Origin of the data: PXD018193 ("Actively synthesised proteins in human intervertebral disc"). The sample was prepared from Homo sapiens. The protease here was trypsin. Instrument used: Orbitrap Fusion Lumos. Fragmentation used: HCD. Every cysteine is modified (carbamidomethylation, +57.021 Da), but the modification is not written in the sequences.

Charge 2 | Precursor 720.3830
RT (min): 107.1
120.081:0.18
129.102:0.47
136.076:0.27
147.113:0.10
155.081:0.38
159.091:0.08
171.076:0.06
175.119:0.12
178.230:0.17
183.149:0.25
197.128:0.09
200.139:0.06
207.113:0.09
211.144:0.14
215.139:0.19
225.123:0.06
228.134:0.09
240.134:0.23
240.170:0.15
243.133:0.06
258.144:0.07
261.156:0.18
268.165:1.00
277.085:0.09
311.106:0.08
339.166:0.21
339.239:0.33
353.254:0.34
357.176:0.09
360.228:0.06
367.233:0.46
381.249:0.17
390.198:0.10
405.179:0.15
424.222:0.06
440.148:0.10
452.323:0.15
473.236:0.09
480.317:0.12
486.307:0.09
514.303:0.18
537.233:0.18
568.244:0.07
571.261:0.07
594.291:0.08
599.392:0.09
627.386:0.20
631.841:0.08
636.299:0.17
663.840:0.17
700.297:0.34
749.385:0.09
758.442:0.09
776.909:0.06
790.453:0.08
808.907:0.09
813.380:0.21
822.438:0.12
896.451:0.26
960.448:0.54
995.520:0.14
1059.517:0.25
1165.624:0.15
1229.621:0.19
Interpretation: LPGLVFLYM(ox)EKN
How sure: 99%
Other possibilities: none close
Mods: oxidation on M9
Chemical formula: C68H106N14O18S
Intensity explained: 74%
Bonds covered: 10 of 11
Neutral mass: 1438.751 Da
What each peak is:
ion	m/z
Imm-F	120.081
Imm-Y	136.076
int PG	155.081
a(2)	183.149
b(2)	211.144
int EK-H2O	240.134
a(3)	240.170
int EK	258.144
y(2)	261.156
b(3)	268.165
int M(ox)E	277.085
int YM(ox)	311.106
a(4)	353.254
int LVF	360.228
int PGLV	367.233
b(4)	381.249
y(3)	390.198
int M(ox)EK	405.179
int FLY	424.222
int YM(ox)E	440.148
a(5)	452.323
y(4)-CH4SO	473.236
b(5)	480.317
int PGLVF	514.303
y(4)	537.233
int YM(ox)EK	568.244
int FLYM(ox)	571.261
a(6)	599.392
b(6)	627.386
y(11)-CH4SO 2+	631.841
y(5)-CH4SO	636.299
y(11) 2+	663.840
y(5)	700.297
y(6)-CH4SO	749.385
y(6)	813.380
y(7)-CH4SO	896.451
y(7)	960.448
y(8)-CH4SO	995.520
y(8)	1059.517
y(10)-CH4SO	1165.624
y(10)	1229.621